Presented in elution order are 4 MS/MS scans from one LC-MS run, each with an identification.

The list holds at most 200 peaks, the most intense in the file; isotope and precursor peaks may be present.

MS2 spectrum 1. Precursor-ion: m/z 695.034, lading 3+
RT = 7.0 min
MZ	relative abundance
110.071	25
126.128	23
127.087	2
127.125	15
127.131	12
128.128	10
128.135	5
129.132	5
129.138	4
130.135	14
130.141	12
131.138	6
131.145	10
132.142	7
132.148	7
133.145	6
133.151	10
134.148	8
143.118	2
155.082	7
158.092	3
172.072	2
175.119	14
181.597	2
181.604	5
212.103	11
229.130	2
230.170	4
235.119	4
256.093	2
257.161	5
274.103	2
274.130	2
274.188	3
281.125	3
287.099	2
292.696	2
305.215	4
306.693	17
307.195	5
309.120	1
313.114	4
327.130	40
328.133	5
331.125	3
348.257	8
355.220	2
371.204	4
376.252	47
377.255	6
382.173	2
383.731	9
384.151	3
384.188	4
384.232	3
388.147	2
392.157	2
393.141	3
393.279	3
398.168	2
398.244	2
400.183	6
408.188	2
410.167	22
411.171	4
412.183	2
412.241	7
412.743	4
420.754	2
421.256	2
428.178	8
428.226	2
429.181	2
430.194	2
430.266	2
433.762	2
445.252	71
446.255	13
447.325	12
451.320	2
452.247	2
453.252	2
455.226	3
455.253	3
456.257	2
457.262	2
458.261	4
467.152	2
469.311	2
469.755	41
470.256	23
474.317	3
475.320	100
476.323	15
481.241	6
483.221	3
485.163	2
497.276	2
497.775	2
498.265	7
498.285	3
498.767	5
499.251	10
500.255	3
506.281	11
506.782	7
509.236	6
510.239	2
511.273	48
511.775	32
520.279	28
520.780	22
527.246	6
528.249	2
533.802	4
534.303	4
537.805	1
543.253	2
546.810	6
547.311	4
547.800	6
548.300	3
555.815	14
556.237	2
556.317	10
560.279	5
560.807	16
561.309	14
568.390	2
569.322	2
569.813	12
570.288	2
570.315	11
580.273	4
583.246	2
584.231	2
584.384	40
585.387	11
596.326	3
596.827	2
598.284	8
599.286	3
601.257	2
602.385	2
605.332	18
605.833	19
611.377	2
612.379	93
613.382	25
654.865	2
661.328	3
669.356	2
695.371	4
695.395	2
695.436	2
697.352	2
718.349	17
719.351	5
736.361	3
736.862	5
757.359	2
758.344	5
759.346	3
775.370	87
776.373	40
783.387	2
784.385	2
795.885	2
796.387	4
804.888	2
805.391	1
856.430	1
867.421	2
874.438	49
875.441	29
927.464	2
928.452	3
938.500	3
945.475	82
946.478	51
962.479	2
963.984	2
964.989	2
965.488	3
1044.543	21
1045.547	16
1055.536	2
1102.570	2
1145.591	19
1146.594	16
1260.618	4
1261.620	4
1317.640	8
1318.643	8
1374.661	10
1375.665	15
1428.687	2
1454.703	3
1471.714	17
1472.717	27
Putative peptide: (+304.21)-AVHPGGDTVAVGGTDGNVR, probability 99%
Elemental formula: C81[13C]7H144N26[15N]2O30; Bond coverage: 17 of 18; Protein's organism: Mus musculus; Order not shown by the fragments: G16-N17
Peak annotations: Imm-H (110.071) | reporter (126.128) | int(PG-CO) (127.087) | reporter (127.125) | reporter (127.131) | reporter (128.128) | reporter (128.135) | reporter (129.132) | reporter (129.138) | reporter (130.135) | reporter (130.141) | reporter (131.138) | reporter (131.145) | reporter (132.142) | reporter (132.148) | reporter (133.145) | reporter (133.151) | reporter (134.148) | int(PG) (155.082) | y1-NH3+ (158.092) | int(GN) (172.072) | y1+ (175.119) | int(PGG) (212.103) | int(HP) (235.119) | int(GDT-H2O) (256.093) | y2-NH3+ (257.161) | int(GDT) (274.103) | y2+ (274.188) | int(DGN) (287.099) | whole tag (305.215) | b3++ (306.693) | b3++ isotope (307.195) | int(PGGD) (327.130) | int(PGGD) isotope (328.133) | int(GGDT) (331.125) | a1+ (348.257) | b4++ (355.220) | y3-NH3+ (371.204) | b1+ (376.252) | b1+ isotope (377.255) | b5++ (383.731) | b5++ isotope (384.232) | int(TDGN) (388.147) | b6++ (412.241) | b6++ isotope (412.743) | int(PGGDT) (428.178) | y4-NH3+ (428.226) | int(PGGDT) isotope (429.181) | y4+ (445.252) | y4+ isotope (446.255) | a2+ (447.325) | b7++ (469.755) | b7++ isotope (470.256) | b2+ (475.320) | b2+ isotope (476.323) | b8-H2O++ (511.273) | b8-H2O++ isotope (511.775) | b8++ (520.279) | b8++ isotope (520.780) | int(PGGDTV) (527.246) | int(PGGDTV) isotope (528.249) | y5-NH3+ (543.253) | y5+ (560.279) | b9-H2O++ (560.807) | b9-H2O++ isotope (561.309) | b9++ (569.813) | b9++ isotope (570.315) | a3+ (584.384) | a3+ isotope (585.387) | b10-H2O++ (596.326) | b10-H2O++ isotope (596.827) | b10++ (605.332) | b10++ isotope (605.833) | b3+ (612.379) | b3+ isotope (613.382) | b11++ (654.865) | y6+ (661.328) | y7+ (718.349) | y7+ isotope (719.351) | y16++ (736.361) | y16++ isotope (736.862) | y8-H2O+ (757.359) | y8-NH3+ (758.344) | y8-NH3+ isotope (759.346) | y8+ (775.370) | y8+ isotope (776.373) | y17-H2O++ (795.885) | y17-H2O++ isotope (796.387) | y17++ (804.888) | y17++ isotope (805.391) | y9-H2O+ (856.430) | y9+ (874.438) | y9+ isotope (875.441) | y10-H2O+ (927.464) | y10-NH3+ (928.452) | b7+ (938.500) | y10+ (945.475) | y10+ isotope (946.478) | y11+ (1044.543) | y11+ isotope (1045.547) | y12+ (1145.591) | y12+ isotope (1146.594) | y13+ (1260.618) | y13+ isotope (1261.620) | y14+ (1317.640) | y14+ isotope (1318.643) | y15+ (1374.661) | y15+ isotope (1375.665) | y16+ (1471.714) | y16+ isotope (1472.717)

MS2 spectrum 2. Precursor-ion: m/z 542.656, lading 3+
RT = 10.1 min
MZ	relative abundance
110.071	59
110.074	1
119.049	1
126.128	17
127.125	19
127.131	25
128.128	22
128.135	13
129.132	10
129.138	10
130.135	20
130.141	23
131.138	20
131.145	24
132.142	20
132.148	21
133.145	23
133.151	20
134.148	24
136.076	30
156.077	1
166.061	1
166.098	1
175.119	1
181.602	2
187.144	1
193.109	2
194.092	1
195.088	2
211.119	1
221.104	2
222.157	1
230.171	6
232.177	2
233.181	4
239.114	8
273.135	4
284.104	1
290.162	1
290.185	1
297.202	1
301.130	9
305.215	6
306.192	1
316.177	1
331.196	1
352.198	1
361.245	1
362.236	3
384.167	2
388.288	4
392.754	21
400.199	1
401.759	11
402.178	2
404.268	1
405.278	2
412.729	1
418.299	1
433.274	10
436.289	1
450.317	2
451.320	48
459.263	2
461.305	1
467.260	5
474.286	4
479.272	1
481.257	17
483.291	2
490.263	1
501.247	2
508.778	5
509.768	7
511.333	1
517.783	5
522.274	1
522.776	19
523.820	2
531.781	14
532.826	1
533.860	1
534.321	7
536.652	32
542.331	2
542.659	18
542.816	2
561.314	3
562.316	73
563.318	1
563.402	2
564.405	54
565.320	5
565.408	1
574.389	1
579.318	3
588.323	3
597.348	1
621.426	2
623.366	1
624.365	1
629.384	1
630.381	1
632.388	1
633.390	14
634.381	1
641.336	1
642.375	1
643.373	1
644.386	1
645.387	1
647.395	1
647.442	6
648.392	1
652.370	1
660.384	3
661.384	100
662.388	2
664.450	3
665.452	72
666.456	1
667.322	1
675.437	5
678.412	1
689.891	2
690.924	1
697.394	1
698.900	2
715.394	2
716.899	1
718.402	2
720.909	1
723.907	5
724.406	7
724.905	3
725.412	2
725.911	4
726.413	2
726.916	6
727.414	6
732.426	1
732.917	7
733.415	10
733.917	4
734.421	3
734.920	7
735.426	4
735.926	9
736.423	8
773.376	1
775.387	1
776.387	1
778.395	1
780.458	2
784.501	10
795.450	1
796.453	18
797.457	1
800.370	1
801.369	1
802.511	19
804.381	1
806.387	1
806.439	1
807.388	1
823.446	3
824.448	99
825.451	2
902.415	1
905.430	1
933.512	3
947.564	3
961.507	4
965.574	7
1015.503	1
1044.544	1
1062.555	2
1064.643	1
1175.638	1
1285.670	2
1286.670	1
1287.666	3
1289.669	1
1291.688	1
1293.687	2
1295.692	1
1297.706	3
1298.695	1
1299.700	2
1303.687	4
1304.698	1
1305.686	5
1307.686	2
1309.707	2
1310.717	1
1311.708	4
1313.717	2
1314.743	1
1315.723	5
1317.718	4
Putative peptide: (+304.21)-GAEVYHTLK(+304.21), probability 99%
Elemental formula: C62[13C]14H122N14[15N]4O20; Bond coverage: 8 of 8; Protein's organism: Mus musculus; Order not shown by the fragments: none
Peak annotations: Imm-H (110.071) | reporter (126.128) | reporter (127.125) | reporter (127.131) | reporter (128.128) | reporter (128.135) | reporter (129.132) | reporter (129.138) | reporter (130.135) | reporter (130.141) | reporter (131.138) | reporter (131.145) | reporter (132.142) | reporter (132.148) | reporter (133.145) | reporter (133.151) | reporter (134.148) | Imm-Y (136.076) | int(HT-CO) (211.119) | int(HT-H2O) (221.104) | int(HT) (239.114) | int(YH-CO) (273.135) | int(YH) (301.130) | whole tag (305.215) | int(HTL) (352.198) | b1+ (362.236) | int(YHT-H2O) (384.167) | y4-H2O++ (392.754) | int(VYH) (400.199) | y4++ (401.759) | int(YHT) (402.178) | a2+ (405.278) | b2+ (433.274) | y1+ (451.320) | y5-H2O++ (474.286) | b6++ (481.257) | y5++ (483.291) | int(VYHT) (501.247) | b7-H2O++ (522.776) | y6-H2O++ (523.820) | b7++ (531.781) | y6++ (532.826) | a3+ (534.321) | prec-H2O+++ (536.652) | prec+++ (542.659) | b3+ (562.316) | b3+ isotope (563.318) | y2+ (564.405) | y2+ isotope (565.408) | b8-H2O++ (579.318) | b8++ (588.323) | y7++ (597.348) | a4+ (633.390) | y3-H2O+ (647.442) | b4+ (661.384) | b4+ isotope (662.388) | y3+ (665.452) | y3+ isotope (666.456) | y4-H2O+ (784.501) | a5+ (796.453) | a5+ isotope (797.457) | y4+ (802.511) | b5-H2O+ (806.439) | b5+ (824.448) | b5+ isotope (825.451) | a6+ (933.512) | y5-H2O+ (947.564) | b6+ (961.507) | y5+ (965.574) | b7-H2O+ (1044.544) | b7+ (1062.555) | y6+ (1064.643) | b8+ (1175.638)

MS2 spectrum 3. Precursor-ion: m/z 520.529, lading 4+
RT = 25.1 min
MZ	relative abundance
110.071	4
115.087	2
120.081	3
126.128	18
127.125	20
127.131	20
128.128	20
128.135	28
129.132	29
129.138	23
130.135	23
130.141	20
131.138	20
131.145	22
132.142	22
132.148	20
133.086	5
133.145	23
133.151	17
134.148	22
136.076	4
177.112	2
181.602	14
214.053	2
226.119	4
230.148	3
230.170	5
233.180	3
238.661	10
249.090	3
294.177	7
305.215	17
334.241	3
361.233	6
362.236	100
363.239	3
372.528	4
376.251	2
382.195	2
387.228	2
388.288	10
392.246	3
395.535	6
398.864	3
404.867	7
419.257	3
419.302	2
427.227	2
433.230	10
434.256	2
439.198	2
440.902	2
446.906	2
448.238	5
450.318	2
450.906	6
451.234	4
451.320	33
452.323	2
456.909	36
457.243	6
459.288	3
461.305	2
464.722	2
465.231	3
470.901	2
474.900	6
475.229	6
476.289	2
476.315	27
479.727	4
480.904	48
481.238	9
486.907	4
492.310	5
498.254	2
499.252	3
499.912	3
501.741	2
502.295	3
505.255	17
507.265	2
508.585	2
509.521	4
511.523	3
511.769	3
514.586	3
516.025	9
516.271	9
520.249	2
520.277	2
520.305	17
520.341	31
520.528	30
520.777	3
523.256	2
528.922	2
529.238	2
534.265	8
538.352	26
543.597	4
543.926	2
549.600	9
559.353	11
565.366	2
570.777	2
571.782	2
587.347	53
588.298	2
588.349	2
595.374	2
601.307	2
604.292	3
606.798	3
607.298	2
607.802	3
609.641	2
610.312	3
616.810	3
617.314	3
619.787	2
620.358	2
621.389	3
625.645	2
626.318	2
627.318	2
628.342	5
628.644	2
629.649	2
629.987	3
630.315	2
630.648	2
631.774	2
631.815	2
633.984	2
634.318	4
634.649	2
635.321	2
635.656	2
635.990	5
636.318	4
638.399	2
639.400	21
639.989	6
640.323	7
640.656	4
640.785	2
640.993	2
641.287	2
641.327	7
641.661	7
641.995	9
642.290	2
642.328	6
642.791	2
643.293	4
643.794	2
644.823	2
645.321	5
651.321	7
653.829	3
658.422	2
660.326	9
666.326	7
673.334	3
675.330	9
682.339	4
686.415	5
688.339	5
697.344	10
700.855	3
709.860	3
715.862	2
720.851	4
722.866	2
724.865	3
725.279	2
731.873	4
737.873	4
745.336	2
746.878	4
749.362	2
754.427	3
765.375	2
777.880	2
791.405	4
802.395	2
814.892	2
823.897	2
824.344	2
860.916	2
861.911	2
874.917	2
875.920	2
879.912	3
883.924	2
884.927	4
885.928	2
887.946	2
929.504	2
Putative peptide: (+304.21)-GPQVSSSLNLDTSK(+304.21) and a calcium ion in place of two protons (+37.947 Da), position not fixed by the fragments, probability 90%
Protein's organism: Mus musculus
Peak annotations: reporter (126.128) | reporter (127.125) | reporter (127.131) | reporter (128.128) | reporter (128.135) | reporter (129.132) | reporter (129.138) | reporter (130.135) | reporter (130.141) | reporter (131.138) | reporter (131.145) | reporter (132.142) | reporter (132.148) | reporter (133.145) | reporter (133.151) | reporter (134.148) | whole tag (305.215) | a1+ (334.241) | b1+ (362.236) | b1+ isotope (363.239) | y1+ (451.320) | y1+ isotope (452.323) | b2+ (459.288) | int(PQVSS) (499.252) | y6-NH3++ (501.741) | prec-H2O++++ (516.025) | prec-NH3++++ (516.271) | y2-H2O+ (520.341) | prec++++ (520.528) | prec++++ isotope (520.777) | y2+ (538.352) | a3+ (559.353) | b3+ (587.347) | b3+ isotope (588.349) | y8-H2O++ (601.307) | y8++ (610.312) | y3-H2O+ (621.389) | y3+ (639.400) | y9-H2O++ (644.823) | y9-NH3++ (645.321) | y9++ (653.829) | a4+ (658.422) | b4+ (686.415) | y10-H2O++ (688.339) | y10++ (697.344) | y11-H2O++ (737.873) | y11++ (746.878) | y12-NH3++ (802.395) | b7-H2O+ (929.504)

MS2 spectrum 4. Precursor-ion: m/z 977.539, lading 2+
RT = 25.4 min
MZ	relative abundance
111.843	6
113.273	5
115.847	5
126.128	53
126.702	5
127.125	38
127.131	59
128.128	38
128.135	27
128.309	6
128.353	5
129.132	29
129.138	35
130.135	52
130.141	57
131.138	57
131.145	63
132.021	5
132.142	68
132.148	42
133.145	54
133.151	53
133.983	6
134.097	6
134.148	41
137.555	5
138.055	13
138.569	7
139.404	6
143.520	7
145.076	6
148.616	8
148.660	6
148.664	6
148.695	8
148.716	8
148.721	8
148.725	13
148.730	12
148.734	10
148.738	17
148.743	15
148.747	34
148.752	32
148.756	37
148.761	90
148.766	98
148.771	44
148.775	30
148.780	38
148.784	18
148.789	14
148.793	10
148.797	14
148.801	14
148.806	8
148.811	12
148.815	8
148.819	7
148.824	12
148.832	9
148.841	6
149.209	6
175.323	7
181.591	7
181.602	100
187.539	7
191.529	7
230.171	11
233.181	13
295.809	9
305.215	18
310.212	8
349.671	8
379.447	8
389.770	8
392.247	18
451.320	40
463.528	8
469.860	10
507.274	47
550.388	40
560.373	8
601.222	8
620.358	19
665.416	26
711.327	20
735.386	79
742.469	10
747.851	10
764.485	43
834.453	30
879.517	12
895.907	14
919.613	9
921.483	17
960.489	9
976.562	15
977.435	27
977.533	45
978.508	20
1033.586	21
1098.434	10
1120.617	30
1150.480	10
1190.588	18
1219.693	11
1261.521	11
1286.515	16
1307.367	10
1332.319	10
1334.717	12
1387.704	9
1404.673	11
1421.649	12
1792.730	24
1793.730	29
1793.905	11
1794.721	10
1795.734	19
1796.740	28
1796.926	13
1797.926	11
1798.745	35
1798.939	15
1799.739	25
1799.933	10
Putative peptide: (+304.21)-SDIDVSGPN(+0.98)VDVK(+304.21), probability 99%
Elemental formula: C72[13C]14H142N16[15N]4O30; Bond coverage: 11 of 12; Protein's organism: Mus musculus; Order not shown by the fragments: G7-P8
Peak annotations: reporter (126.128) | reporter (127.125) | reporter (127.131) | reporter (128.128) | reporter (128.135) | reporter (129.132) | reporter (129.138) | reporter (130.135) | reporter (130.141) | reporter (131.138) | reporter (131.145) | reporter (132.142) | reporter (132.148) | reporter (133.145) | reporter (133.151) | reporter (134.148) | whole tag (305.215) | b1+ (392.247) | y1+ (451.320) | b2+ (507.274) | y2+ (550.388) | b3+ (620.358) | y3+ (665.416) | b4+ (735.386) | y4+ (764.485) | b5+ (834.453) | y5+ (879.517) | b6+ (921.483) | b7-H2O+ (960.489) | prec++ (977.533) | y7+ (1033.586) | y8+ (1120.617) | b9+ (1190.588) | y9+ (1219.693) | y10+ (1334.717) | b11+ (1404.673)

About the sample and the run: Biological source: Mus musculus. Reduction, alkylation, SP3 cleanup, trypsin/Lys-C digestion, TMTpro-16plex labelling, pooling, basic pH reverse-phase fractionation (24 fractions, 12 analysed), stage-tip desalting, LC-MS/MS on Orbitrap Eclipse. Experimental condition: multiplex: pooled TMTpro-16plex channels of mixed experimental conditions. Peptides were produced with trypsin as the protease. MS2 spectra: HCD, acquired on Orbitrap Eclipse.